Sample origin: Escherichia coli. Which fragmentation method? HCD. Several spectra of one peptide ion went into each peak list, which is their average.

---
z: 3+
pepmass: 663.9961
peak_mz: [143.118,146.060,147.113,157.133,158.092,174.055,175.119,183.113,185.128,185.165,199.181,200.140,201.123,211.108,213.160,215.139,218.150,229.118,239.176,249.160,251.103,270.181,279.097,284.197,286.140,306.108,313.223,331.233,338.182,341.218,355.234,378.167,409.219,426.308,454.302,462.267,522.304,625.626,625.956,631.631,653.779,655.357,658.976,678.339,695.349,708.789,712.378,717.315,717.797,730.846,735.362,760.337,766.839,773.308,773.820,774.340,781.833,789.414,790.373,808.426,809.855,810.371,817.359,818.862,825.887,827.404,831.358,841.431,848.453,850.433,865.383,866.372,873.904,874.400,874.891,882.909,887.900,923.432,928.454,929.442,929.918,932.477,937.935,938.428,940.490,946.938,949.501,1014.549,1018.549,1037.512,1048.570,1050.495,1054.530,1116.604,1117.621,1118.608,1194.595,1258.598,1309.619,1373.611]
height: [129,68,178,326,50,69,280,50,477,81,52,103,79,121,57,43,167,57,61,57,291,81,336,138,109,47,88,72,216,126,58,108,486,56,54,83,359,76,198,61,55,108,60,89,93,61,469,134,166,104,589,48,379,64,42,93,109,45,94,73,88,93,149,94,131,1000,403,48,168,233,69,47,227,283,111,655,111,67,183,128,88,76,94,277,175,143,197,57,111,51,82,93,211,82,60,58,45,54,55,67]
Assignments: y1 +R (175.119) | y2 +Y (338.182) | y3 +A (409.219) | y4 +L (522.304) | y5 +W[Trp->Kynurenin] (712.378) | y6 +D (827.404) | y7 +L (940.490) | y8 +N (1054.530) | y10 +GM[Oxidation] (1258.598) | y11 +D (1373.611) | b2 +LA (185.128) | b3 +V (284.197) | b4 +G (341.218) | b5 +L (454.302) | b8 +YDG (789.414) | b10 +M[Oxidation]N (1050.495) | y1-NH3 (158.092) | y5-NH3 (695.349) | y6-NH3 (810.371) | y8-NH3 (1037.512) | y10-CH4SO (1194.595) | y11-CH4SO (1309.619) | y12-NH3++ (760.337) | a2 (157.133) | a4 (313.223) | a5 (426.308) | internal VGL (270.181)
Call: LAVGLYDGM[Oxidation]NLDW[Trp->Kynurenin]LAYR
How sure: 0.99
Molecular formula: C90H136N22O27S | Order not shown by the fragments: L1-A2